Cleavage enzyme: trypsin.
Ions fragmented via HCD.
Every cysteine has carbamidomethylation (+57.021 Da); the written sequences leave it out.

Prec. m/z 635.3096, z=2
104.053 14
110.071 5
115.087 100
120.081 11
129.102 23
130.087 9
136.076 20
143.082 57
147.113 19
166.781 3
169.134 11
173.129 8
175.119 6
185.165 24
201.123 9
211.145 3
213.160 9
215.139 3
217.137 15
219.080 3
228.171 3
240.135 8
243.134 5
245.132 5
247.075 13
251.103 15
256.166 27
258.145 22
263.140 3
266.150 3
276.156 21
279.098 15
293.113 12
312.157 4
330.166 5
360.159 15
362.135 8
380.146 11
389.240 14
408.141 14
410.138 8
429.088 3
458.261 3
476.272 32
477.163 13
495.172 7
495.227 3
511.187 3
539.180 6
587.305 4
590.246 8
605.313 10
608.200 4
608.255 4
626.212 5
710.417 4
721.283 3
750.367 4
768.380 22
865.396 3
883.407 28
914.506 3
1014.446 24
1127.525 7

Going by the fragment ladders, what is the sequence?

The precursor, m/z 635.3096 with charge state 2+, has neutral mass 1268.605 Da.

y-ion series, C-terminus onward, starting at 19.018 (water plus a proton):
y1 147.113: +128.095 = K
y2 276.156: +129.043 = E
y3 389.240: +113.084 = L/I
y4 476.272: +87.032 = S
y5 605.313: +129.041 = E
y6 768.380: +163.067 = Y
y7 883.407: +115.027 = D
y8 1014.446: +131.039 = M
y9 1127.525: +113.079 = L/I
Whole peptide (MH+) minus the last y ion: 142.09 = tentatively A + A

b ladder (N-terminus first), start = proton (1.007):
b(n) 143.082: +142.075 = tentatively A + A
b(n) 256.166: +113.084 = L/I

From these steps alone: [142.075 Da]LMDYESLEK. L stands for leucine or isoleucine, which have the same mass.

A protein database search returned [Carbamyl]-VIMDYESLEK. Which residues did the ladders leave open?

[Carbamyl]-V weighs 142.074, for the gap of 142.075.
Whole peptide: calculated 1268.596 Da, measured 1268.605.

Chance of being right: 99%
Marked peaks:
147.113 y1+
276.156 y2+
389.240 y3+
476.272 y4+
605.313 y5+
768.380 y6+
883.407 y7+
1014.446 y8+
1127.525 y9+
143.082 b1+
256.166 b2+
129.102 y1-H2O+
130.087 y1-NH3+
258.145 y2-H2O+
458.261 y4-H2O+
587.305 y5-H2O+
750.367 y6-H2O+
865.396 y7-H2O+
115.087 a1+
228.171 a2+
173.129 internal SL-CO
201.123 internal SL
215.139 internal LE-CO
217.137 internal IM-CO
219.080 internal MD-CO
243.134 internal LE
245.132 internal IM
247.075 internal MD
251.103 internal DY-CO
279.098 internal DY
293.113 internal YE
312.157 internal ESL-H2O
330.166 internal ESL
360.159 internal IMD
362.135 internal YES-H2O
380.146 internal YES
408.141 internal DYE
410.138 internal MDY
495.172 internal DYES
539.180 internal MDYE
104.053 immonium M
136.076 immonium Y